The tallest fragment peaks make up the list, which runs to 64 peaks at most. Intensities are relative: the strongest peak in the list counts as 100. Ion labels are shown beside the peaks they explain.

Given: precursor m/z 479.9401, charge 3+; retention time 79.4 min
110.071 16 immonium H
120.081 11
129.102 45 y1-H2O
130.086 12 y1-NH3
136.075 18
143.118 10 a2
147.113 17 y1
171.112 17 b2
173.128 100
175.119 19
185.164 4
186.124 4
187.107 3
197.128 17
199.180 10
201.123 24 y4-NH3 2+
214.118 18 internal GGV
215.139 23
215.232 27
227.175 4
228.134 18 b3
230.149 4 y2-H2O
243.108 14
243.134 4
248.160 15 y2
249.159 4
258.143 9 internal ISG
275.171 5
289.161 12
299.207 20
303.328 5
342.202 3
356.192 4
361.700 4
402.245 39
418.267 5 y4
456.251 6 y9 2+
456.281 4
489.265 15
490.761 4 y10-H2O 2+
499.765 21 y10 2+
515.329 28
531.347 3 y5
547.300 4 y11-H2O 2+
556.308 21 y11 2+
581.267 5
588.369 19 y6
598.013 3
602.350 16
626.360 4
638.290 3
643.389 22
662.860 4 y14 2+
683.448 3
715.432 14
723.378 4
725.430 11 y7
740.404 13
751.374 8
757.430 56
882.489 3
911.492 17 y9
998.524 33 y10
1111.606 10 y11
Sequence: LGGVISGEHGIGITK
Estimated confidence: 0.50
Runners-up: LGGVISGEHGIGLTK [0.50]
These differ only by I and L, which have the same mass.

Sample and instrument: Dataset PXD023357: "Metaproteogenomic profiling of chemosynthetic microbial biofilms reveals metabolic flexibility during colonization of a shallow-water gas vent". Sample details: organism: microbial mat metagenome (Epsilon- and Gammaproteobacteria); material: filamentous microbial biofilm; setting: shallow-water marine gas vent, about 3 m depth; extract: total protein, Laemmli buffer and urea, in-gel trypsin digest; method: label-free nanoLC-MS/MS, C18, Q Exactive HF, data-dependent acquisition. The protease here was trypsin.